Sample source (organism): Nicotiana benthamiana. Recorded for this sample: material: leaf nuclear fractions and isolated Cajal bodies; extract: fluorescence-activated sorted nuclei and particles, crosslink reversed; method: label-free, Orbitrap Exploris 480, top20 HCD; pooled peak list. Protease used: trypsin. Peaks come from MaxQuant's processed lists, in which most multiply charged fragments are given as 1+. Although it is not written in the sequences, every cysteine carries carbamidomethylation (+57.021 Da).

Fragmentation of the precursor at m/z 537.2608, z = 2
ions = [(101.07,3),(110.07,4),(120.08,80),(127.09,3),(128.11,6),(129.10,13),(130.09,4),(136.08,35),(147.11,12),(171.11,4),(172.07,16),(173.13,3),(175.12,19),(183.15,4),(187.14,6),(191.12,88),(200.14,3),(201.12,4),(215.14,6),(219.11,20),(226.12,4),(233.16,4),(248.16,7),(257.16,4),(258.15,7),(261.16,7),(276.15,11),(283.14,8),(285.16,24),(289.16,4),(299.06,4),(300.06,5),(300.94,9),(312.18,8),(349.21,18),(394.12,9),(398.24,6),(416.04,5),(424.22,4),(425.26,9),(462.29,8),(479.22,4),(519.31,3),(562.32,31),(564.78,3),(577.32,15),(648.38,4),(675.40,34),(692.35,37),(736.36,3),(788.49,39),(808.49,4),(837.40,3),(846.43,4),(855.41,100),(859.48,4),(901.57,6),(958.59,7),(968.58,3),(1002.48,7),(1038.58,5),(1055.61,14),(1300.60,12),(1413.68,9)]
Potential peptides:
1. AFYDDITTK: 99%
Chemical formula: C49H72N10O17 | Monoisotopic mass: 1072.5077 Da | Error: -0.6 ppm | Bond coverage: 8 of 8 | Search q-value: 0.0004
Explained peaks:
- 120.08: Imm-F
- 129.10: y1-H2O
- 130.09: y1-NH3
- 136.08: Imm-Y
- 147.11: y1
- 187.14: internal IT-CO
- 191.12: a2
- 215.14: internal IT
- 219.11: b2
- 248.16: y2
- 289.16: y5++
- 349.21: y3
- 394.12: internal YDD
- 462.29: y4
- 577.32: y5
- 692.35: y6
- 837.40: y7-H2O
- 855.41: y7
- 1002.48: y8